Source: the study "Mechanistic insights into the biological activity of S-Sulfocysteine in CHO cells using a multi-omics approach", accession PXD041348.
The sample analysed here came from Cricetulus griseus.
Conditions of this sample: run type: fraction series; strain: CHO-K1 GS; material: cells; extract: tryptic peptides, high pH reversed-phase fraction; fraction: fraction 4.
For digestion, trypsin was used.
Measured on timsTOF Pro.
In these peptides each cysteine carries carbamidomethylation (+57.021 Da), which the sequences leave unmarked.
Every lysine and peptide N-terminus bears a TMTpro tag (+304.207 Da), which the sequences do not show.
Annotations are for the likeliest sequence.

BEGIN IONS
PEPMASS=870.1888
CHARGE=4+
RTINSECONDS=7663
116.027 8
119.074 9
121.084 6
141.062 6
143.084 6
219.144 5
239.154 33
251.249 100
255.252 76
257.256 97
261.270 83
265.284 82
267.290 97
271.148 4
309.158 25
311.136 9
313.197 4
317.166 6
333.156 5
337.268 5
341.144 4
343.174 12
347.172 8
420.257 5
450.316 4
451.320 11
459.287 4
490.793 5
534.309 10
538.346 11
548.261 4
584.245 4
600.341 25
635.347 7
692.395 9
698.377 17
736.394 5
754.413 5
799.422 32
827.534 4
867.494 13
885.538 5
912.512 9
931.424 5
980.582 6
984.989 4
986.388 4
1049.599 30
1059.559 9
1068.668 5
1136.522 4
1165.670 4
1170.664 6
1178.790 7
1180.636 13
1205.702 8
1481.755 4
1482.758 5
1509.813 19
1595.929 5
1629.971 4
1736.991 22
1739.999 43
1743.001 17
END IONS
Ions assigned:
- 451.32: y1
- 490.79: b7++
- 534.31: b8++
- 538.35: y2
- 600.34: b3
- 635.35: b10++
- 698.38: y3
- 736.39: b5-H2O
- 754.41: b5
- 799.42: y4
- 867.49: b6
- 912.51: y5
- 980.58: b7
- 1049.60: b8-H2O
- 1059.56: y6
- 1136.52: b20++
- 1180.64: b9-H2O
Proposed peptide: HSAPGLLSMANSGPSTNGCQFFITCSK
Chance of being right: 90%
Alternatives: -
Formula: C137[13C]14H239N37[15N]4O46S3
Calculated mass: 3476.7136 Da
Error: +3.6 ppm
Intensity explained: 19%
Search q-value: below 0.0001